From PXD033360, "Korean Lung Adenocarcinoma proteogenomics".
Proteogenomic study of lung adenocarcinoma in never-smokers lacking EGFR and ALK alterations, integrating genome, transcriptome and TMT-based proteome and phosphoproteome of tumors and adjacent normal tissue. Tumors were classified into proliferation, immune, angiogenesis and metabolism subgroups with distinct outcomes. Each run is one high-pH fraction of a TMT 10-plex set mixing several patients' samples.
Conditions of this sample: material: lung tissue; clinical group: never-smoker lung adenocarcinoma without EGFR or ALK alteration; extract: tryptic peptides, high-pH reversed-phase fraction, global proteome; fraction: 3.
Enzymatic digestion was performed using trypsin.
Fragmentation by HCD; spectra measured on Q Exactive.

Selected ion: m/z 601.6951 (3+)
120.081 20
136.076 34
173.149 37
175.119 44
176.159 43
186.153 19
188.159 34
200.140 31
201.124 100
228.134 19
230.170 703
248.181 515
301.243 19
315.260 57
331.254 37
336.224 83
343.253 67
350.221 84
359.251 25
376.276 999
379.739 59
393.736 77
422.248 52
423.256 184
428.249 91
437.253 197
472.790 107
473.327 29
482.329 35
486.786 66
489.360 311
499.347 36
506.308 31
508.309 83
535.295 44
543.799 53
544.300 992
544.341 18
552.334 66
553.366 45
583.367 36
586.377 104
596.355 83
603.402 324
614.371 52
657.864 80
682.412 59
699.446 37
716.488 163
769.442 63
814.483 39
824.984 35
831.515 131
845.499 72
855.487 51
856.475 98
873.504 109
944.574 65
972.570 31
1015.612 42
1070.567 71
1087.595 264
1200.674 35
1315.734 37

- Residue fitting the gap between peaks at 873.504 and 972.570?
  That is a gap of 99.066, so it matches valine (V) (residue mass 99.068).

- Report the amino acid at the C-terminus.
  Lysine, i.e. K.

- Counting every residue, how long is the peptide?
  Its length is 12 residues.

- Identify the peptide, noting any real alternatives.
  (+229.16)-RLAESSVDLNLK(+229.16) - 99%

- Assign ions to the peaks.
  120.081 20 unassigned
136.076 34 unassigned
173.149 37 unassigned
175.119 44 unassigned
176.159 43 unassigned
186.153 19 unassigned
188.159 34 unassigned
200.140 31 internal LN-CO
201.124 100 unassigned
228.134 19 internal LN
230.170 703 tag ion
248.181 515 unassigned
301.243 19 unassigned
315.260 57 unassigned
331.254 37 unassigned
336.224 83 unassigned
343.253 67 unassigned
350.221 84 b4^2+
359.251 25 y1-NH3
376.276 999 y1
379.739 59 unassigned
393.736 77 b5^2+
422.248 52 unassigned
423.256 184 unassigned
428.249 91 b6-H2O^2+
437.253 197 b6^2+
472.790 107 unassigned
473.327 29 unassigned
482.329 35 b2-NH3
486.786 66 b7^2+
489.360 311 y2
499.347 36 unassigned
506.308 31 unassigned
508.309 83 unassigned
535.295 44 b8-H2O^2+
543.799 53 unassigned
544.300 992 b8^2+
544.341 18 unassigned
552.334 66 unassigned
553.366 45 b3-NH3
583.367 36 unassigned
586.377 104 y3-NH3
596.355 83 unassigned
603.402 324 y3
614.371 52 unassigned
657.864 80 b10^2+
682.412 59 b4-NH3
699.446 37 unassigned
716.488 163 y4
769.442 63 b5-NH3
814.483 39 y5-NH3
824.984 35 unassigned
831.515 131 y5
845.499 72 a6
855.487 51 b6-H2O
856.475 98 b6-NH3
873.504 109 b6
944.574 65 a7
972.570 31 b7
1015.612 42 unassigned
1070.567 71 b8-NH3
1087.595 264 b8
1200.674 35 b9
1315.734 37 unassigned

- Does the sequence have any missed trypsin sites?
  1 found, after R1.

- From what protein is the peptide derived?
  Ubiquitin-like modifier-activating enzyme ATG7 (ATG7, O95352), residues 327 to 338.